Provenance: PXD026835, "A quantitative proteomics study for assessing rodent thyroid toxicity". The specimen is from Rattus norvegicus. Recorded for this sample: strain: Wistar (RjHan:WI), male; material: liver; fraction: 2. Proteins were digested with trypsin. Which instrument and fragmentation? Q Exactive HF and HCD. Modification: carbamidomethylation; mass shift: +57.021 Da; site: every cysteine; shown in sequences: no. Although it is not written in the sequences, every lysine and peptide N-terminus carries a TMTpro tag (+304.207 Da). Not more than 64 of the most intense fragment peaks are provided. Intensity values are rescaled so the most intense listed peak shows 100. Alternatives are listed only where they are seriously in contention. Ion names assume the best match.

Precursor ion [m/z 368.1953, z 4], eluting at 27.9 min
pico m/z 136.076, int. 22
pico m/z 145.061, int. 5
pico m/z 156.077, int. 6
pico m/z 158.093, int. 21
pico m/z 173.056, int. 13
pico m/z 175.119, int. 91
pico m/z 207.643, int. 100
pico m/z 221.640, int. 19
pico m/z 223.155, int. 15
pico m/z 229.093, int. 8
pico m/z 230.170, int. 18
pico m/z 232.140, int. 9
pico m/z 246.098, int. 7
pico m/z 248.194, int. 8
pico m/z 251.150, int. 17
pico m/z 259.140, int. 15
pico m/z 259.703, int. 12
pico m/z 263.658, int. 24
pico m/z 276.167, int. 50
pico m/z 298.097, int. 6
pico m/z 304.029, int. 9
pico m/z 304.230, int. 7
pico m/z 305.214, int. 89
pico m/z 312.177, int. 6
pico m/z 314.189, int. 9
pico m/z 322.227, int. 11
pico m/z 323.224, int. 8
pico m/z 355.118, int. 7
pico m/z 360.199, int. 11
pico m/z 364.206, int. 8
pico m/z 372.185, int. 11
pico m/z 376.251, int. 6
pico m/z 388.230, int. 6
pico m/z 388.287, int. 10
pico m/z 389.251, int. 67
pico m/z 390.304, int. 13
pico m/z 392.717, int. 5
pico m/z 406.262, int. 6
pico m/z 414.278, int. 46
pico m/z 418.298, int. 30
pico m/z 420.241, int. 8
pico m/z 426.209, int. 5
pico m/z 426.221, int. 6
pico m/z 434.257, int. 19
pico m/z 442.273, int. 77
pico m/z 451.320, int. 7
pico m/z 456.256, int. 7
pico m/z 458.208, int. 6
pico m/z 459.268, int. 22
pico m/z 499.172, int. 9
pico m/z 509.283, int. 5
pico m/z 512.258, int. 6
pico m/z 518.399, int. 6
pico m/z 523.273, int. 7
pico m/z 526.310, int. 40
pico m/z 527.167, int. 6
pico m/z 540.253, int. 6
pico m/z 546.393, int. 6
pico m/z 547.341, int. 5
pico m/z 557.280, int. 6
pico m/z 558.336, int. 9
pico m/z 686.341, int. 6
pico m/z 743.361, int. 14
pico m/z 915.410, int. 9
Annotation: y1 +R at 175.119 | y2 +T at 276.167 | y3 +L at 389.251 | y4 +H at 526.310 | y4(2+) at 263.658 | y5 +C at 686.341 | y6 +G at 743.361 | y6(2+) at 372.185 | y8 +GD at 915.410 | y8(2+) at 458.208 | b1 +H at 442.273 | b1(2+) at 221.640 | b4(2+) +IGD at 364.206 | b5(2+) +G at 392.717 | y1-17 at 158.093 | y2-17 at 259.140 | y4-17 at 509.283 | a1 at 414.278 | int GD-28 at 145.061 | int GD at 173.056 | int HL-28 at 223.155 | int HL at 251.150 | int CH at 298.097 | int GCH at 355.118 | whole tag at 305.214
Possible identities:
1. HIGDGCHLTR, probability 0.99
Mods: only the fixed ones | Precursor mass error: -0.6 ppm | Matched intensity: 59% | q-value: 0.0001 | From protein: Thiol S-methyltransferase TMT1B (Tmt1b, Q562C4) | Residues: 197-206 | Species: Rattus norvegicus | Measured neutral mass: 1468.752 Da